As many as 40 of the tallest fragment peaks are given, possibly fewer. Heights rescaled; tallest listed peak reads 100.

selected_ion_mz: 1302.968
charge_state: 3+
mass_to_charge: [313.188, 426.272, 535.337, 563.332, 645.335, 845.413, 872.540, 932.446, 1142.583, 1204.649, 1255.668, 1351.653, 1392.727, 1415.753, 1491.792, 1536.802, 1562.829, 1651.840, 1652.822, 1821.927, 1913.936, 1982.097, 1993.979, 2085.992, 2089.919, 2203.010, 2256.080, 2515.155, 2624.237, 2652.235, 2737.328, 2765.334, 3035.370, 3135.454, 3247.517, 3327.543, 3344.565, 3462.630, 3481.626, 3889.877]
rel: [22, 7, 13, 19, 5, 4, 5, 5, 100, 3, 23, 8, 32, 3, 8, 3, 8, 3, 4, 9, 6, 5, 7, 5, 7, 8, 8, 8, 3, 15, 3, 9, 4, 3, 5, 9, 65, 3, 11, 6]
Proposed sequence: AIQIHPLVC(+57.02)TAFNADFDGDQMAVHLPLSAEAQAEAR
ID confidence: near certain, 99%
Share of listed intensity explained: 91% | Measured neutral mass: 3905.882 Da
Fragment annotation:
m/z 1142.583: y11
m/z 3344.565: y31
m/z 1392.727: y13
m/z 1255.668: y12
m/z 313.188: b3
m/z 563.332: b5
m/z 2652.235: b24
m/z 535.337: a5
m/z 3481.626: y32
m/z 2765.334: b25
m/z 1821.927: y17
m/z 3327.543: y31-NH3
m/z 1562.829: y15
m/z 2515.155: b23
m/z 1491.792: y14
m/z 2256.080: y21
m/z 426.272: b4
m/z 1993.979: y19
m/z 1913.936: b17
m/z 932.446: y9
m/z 872.540: b8
m/z 645.335: y6
m/z 3247.517: y30
m/z 2085.992: b19
m/z 1652.822: b15 isotope
m/z 3035.370: y28
m/z 845.413: y8
m/z 1651.840: b15
m/z 1204.649: b11
m/z 2737.328: a25
m/z 1536.802: b14
m/z 2624.237: a24

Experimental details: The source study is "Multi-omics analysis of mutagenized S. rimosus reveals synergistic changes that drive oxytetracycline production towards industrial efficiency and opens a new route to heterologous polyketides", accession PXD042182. Sample: Streptomyces rimosus subsp. rimosus. Multi-omics comparison of wild-type Streptomyces rimosus with a classical-mutagenesis oxytetracycline hyperproducer, and a derivative in which the oxytetracycline cluster was deleted, grown in mannitol minimal medium. Label-free proteomes were taken during the oxytetracycline production phase (24 h) in biological triplicates. The runs here are MaxQuant peak-list partitions that each contain spectra from all samples. For digestion, trypsin was used. The experiment used Q Exactive HF as its mass spectrometer. Fragments with a clear isotope pattern were recalculated as singly charged ions.